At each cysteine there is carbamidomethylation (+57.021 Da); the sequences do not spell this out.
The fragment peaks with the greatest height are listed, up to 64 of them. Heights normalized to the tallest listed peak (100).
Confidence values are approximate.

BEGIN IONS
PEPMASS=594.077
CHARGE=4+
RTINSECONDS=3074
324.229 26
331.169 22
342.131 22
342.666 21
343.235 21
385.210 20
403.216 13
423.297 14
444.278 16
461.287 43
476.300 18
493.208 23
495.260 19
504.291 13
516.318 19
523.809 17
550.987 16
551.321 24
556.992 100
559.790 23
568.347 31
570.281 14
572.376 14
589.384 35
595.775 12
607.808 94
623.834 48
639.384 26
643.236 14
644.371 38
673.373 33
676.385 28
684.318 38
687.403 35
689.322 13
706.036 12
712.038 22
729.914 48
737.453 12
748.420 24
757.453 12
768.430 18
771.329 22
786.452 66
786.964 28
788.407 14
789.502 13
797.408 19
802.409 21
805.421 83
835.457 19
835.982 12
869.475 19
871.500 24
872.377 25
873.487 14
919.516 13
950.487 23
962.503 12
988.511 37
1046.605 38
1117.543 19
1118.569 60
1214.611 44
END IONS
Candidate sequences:
#1 LKPHLLTQDLPEDWDKTPVK (prob. 75%)
#2 LKPHLLSQEIPEDWDKTPVK (prob. 15%)
Observed mass: 2372.279 Da
Fragment assignments (first sequence):
  343.235 y3
  444.278 y4
  572.376 y5
  687.403 y6
  873.487 y7
  988.511 y8
  1117.543 y9
  1214.611 y10
  607.808 y10++
  476.300 b4
  589.384 b5
  1046.605 b9
  523.809 b9++
  342.131 internal PED
  461.287 internal PHLL
  643.236 internal PEDWD
  771.329 internal PEDWDK

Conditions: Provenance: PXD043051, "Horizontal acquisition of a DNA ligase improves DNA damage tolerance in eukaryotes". Taxon: Adineta vaga. Recorded for this sample: material: whole animal soluble protein extract. Cleaved with trypsin. The instrument was timsTOF Pro.